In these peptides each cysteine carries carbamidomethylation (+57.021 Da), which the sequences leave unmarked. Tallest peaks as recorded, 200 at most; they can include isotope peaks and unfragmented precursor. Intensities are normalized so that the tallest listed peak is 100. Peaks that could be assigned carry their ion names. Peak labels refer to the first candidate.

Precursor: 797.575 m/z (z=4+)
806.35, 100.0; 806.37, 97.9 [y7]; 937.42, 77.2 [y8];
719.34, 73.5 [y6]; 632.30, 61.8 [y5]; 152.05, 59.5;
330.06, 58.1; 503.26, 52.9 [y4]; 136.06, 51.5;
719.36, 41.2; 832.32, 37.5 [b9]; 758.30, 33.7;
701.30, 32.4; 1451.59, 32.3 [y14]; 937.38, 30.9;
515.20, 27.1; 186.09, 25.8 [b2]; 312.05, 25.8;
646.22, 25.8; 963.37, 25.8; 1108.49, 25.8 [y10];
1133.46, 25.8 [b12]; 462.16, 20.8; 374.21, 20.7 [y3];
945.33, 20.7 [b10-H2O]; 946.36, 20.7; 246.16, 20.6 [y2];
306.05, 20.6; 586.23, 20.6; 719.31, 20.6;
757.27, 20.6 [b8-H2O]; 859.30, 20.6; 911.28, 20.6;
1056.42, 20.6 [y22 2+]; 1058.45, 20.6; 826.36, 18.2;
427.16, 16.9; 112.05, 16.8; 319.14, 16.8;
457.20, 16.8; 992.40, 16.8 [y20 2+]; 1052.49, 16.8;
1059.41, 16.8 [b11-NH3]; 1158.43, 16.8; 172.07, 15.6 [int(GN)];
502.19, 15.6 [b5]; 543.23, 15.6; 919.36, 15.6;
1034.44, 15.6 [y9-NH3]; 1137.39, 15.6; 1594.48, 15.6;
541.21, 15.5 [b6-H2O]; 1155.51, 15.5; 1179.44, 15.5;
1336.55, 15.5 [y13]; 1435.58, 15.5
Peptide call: NASNDGSEGMLGAGTGMDAN[Deamidated]GGNGNMSSEEQAR
P(correct): 0.75
Other candidates: NASNDGSEGMLGAGTGMDANGGN[Deamidated]GNMSSEEQAR (confidence 0.20)
Protein match: Peptidoglycan-associated lipoprotein (pal, P0A913); Organism: Escherichia coli; Observed mass: 3186.271 Da

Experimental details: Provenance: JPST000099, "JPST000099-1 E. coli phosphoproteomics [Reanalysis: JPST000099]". The sample was obtained from Escherichia coli. The sample: extract: phosphopeptide enrichment. Digestion was done with trypsin. The mass spectrometer was TripleTOF 5600.